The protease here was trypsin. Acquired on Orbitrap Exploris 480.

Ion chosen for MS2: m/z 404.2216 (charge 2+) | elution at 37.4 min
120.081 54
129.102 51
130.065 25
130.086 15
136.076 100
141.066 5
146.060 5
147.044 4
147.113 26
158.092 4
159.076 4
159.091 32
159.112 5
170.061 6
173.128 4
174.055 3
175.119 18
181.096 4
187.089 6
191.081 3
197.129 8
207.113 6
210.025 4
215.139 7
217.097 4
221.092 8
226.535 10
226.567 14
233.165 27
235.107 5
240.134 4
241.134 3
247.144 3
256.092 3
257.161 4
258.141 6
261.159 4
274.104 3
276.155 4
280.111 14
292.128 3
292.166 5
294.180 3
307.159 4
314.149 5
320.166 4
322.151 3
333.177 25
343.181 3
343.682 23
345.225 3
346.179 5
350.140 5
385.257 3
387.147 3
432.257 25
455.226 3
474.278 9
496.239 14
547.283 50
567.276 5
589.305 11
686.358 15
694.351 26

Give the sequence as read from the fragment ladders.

The precursor is at m/z 404.2216, its charge is 2+, and its neutral mass is 806.429 Da.

We read the y series from the C-terminus, starting from water plus a proton (19.018):
y1 175.119: +156.101 = R
y3 345.225: +170.106 = possibly A + V, or G + L/I
y4 432.257: +87.032 = S
y5 547.283: +115.026 = D
y6 694.351: +147.068 = F
Between the last y ion and the whole peptide (MH+): 113.08 = L/I

Together the steps give LFDS{170.106}R, with each open stretch written as its mass. Leu and Ile weigh the same, so both are written L.

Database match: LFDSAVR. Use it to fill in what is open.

- AV: calculated 170.106, observed 170.106
The peptide's calculated mass is 806.429 Da.

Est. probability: 0.98
Assignments: 120.081 Imm-F, 158.092 y1-NH3, 175.119 y1, 233.165 a2, 256.092 DSA-H2O internal, 257.161 y2-NH3, 261.159 b2, 274.104 DSA internal, 345.225 y3, 432.257 y4, 547.283 y5, 694.351 y6